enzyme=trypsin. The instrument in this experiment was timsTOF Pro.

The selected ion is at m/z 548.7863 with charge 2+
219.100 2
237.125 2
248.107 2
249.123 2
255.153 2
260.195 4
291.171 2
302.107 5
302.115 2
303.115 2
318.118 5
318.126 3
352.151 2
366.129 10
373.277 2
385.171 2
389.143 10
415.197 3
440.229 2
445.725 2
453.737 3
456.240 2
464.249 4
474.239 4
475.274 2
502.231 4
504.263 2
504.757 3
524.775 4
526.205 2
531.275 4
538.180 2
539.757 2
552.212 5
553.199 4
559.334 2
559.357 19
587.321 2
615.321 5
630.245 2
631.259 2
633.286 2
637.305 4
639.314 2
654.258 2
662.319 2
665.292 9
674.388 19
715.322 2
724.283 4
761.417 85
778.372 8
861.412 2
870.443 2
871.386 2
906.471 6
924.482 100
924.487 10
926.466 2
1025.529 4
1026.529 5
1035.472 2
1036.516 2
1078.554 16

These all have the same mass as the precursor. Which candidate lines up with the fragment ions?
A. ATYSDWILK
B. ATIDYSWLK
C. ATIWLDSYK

ATYSDWILK, labeled A.

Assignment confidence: 99%
Ion assignments: 924.482 -> y7, 761.417 -> y6, 674.388 -> y5, 559.357 -> y4, 366.129 -> internal-YSD, 389.143 -> internal-SDW, 906.471 -> y7-H2O, 1026.529 -> y8 M+1, 1025.529 -> y8, 502.231 -> internal-SDWI, 260.195 -> y2, 724.283 -> b6, 453.737 -> y7-H2O++, 415.197 -> internal-DWI, 504.757 -> y8-NH3++, 504.263 -> y8-H2O++, 373.277 -> y3, 352.151 -> internal-TYS